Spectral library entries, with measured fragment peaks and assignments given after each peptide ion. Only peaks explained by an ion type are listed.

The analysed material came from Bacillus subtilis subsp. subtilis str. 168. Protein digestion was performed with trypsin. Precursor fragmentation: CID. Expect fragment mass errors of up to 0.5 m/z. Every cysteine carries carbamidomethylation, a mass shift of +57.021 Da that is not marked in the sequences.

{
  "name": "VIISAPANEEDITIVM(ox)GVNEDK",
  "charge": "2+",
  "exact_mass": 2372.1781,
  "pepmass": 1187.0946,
  "msms": {"505.30": [28, "y4"], "661.53": [23, "y6"], "808.51": [45, "y7"], "809.57": [30, "y7 isotope"], "907.52": [100, "y8"], "908.59": [64, "y8 isotope"], "945.86": [88, "y17^2+"], "981.28": [44, "y18^2+"], "1020.58": [38, "y9"], "1021.66": [21, "y9 isotope"], "1024.90": [32, "y19^2+"], "1081.33": [27, "y20^2+"], "1121.71": [80, "y10"], "1122.77": [52, "y10 isotope"], "1234.66": [26, "y11"], "1235.65": [20, "y11 isotope"], "1349.87": [16, "y12"], "1353.71": [15, "b13"], "1478.95": [23, "y13"], "1721.87": [17, "y15"], "1722.98": [15, "y15 isotope"], "1889.99": [65, "y17"], "1890.99": [92, "y17 isotope"]}
}
Confidence in the match: 99%

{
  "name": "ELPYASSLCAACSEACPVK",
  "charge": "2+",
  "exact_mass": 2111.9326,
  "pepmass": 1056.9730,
  "msms": {"343.26": [3, "y3"], "643.35": [3, "b6-H2O"], "703.45": [3, "y6"], "790.44": [9, "y7"], "843.53": [3, "b8-H2O"], "861.43": [9, "b8"], "927.18": [8, "y17-H2O^2+"], "936.13": [100, "y17^2+"], "950.50": [20, "y8"], "951.49": [4, "y8 isotope"], "1021.55": [23, "y9 or b9"], "1092.59": [22, "y10 or b10"], "1145.56": [3, "b11-H2O"], "1163.54": [7, "b11"], "1252.62": [39, "y11"], "1253.63": [10, "y11 isotope"], "1323.70": [4, "b12"], "1365.77": [11, "y12"], "1366.74": [3, "y12 isotope"], "1452.71": [12, "y13"], "1453.78": [3, "y13 isotope"], "1539.78": [20, "y14"], "1540.84": [7, "y14 isotope"], "1770.82": [8, "b16"], "1771.93": [3, "b16 isotope"]}
}
Confidence in the match: 99%

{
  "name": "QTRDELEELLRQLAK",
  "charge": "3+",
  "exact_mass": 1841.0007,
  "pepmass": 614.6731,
  "msms": {"421.41": [12, "y7^2+"], "485.93": [29, "y8^2+"], "671.65": [9, "y11^2+"], "692.54": [9, "b11^2+"], "756.63": [34, "b12^2+"], "813.26": [41, "b13^2+"], "848.81": [100, "b14^2+"], "872.48": [9, "b7"]}
}
Confidence in the match: 99%

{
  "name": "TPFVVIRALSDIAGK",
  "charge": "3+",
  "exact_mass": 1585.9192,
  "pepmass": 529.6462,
  "msms": {"346.22": [4, "b3"], "388.21": [9, "y4"], "442.99": [4, "b8^2+"], "496.17": [73, "y14^3+"], "516.33": [13, "a5"], "522.45": [8, "y10^2+"], "572.07": [51, "y11^2+"], "590.49": [6, "y6"], "600.78": [14, "b11^2+"], "621.64": [46, "y12^2+"], "629.43": [29, "a6"], "695.20": [100, "y13^2+"], "743.75": [14, "y14^2+"]}
}
Confidence in the match: 99%

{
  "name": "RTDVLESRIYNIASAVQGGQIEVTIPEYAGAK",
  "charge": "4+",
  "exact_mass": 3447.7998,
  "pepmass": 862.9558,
  "msms": {"720.67": [7, "b20^3+"], "731.16": [12, "b12^2+"], "735.46": [100, "y7"], "736.42": [26, "y7 isotope"], "758.30": [69, "b21^3+"], "766.70": [18, "b13^2+"], "801.32": [26, "b7 or b22^3+"], "834.43": [34, "b23^3+"], "845.67": [19, "b15^2+"], "848.57": [34, "y8"], "849.57": [13, "y8 isotope"], "895.17": [40, "b16^2+"], "905.84": [69, "b25^3+"], "949.51": [34, "y9"], "950.58": [13, "y9 isotope"], "959.33": [29, "b17^2+ or y19^2+"], "987.74": [7, "b18^2+"], "1016.49": [7, "b19^2+"], "1035.57": [10, "b28^3+"], "1048.69": [9, "y10"], "1080.38": [33, "b20^2+"], "1136.98": [22, "b21^2+"], "1177.64": [16, "y11"], "1201.41": [19, "b22^2+"], "1251.03": [7, "b23^2+"], "1358.11": [8, "b25^2+"]}
}
Confidence in the match: 99%